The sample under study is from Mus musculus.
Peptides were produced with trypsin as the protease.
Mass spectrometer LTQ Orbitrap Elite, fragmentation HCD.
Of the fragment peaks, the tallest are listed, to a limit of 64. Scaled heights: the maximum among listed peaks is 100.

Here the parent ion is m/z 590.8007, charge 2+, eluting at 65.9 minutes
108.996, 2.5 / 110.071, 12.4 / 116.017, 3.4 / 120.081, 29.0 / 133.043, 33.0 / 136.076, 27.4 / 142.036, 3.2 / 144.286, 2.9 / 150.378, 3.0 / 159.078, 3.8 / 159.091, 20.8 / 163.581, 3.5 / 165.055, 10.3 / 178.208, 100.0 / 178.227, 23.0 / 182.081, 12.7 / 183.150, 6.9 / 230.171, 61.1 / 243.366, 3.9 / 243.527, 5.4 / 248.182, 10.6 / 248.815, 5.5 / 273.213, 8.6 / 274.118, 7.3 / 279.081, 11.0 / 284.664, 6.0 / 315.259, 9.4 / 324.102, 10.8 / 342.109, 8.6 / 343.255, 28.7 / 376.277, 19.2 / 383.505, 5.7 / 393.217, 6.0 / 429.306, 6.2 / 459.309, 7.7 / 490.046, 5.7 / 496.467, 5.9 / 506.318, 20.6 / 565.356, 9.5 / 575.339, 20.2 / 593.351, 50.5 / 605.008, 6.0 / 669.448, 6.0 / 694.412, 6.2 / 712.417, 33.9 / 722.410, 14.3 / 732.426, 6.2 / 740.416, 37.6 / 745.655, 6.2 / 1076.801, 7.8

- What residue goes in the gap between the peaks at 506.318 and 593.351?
  The difference is 87.033, which corresponds to serine (S), residue mass 87.032.

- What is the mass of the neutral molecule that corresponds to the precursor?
  Result 1179.587 Da; calc: (m/z − 1.00728) × 2.

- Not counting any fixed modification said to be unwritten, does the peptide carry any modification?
  Yes, modified as follows: a TMT 6/10/11-plex tag on the N-terminus and carbamidomethylation on C6.

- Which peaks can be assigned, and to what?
    230.17 intact tag
  593.35 b3+
  740.42 b4+
  133.04 imm. C(cam)
  120.08 imm. F
  343.26 b1+
  136.08 imm. Y
  506.32 b2+
  575.34 b3-H2O+
  722.41 b4-H2O+
  182.08 y1+
  324.10 y2-H2O+
  565.36 a3+
  315.26 a1+
  342.11 y2+

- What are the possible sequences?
  1. [+229.1629]-LYSFVC[+57.0215]Y | 0.99

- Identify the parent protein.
  Myomesin-1 (Myom1, Q62234), residues 1459 to 1465.

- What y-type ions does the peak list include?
  y1 and y2.

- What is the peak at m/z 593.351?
  For m/z 593.351, the assignment is b3+: the first 3 residues (LYS), charge 1+.

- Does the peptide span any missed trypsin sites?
  No missed sites.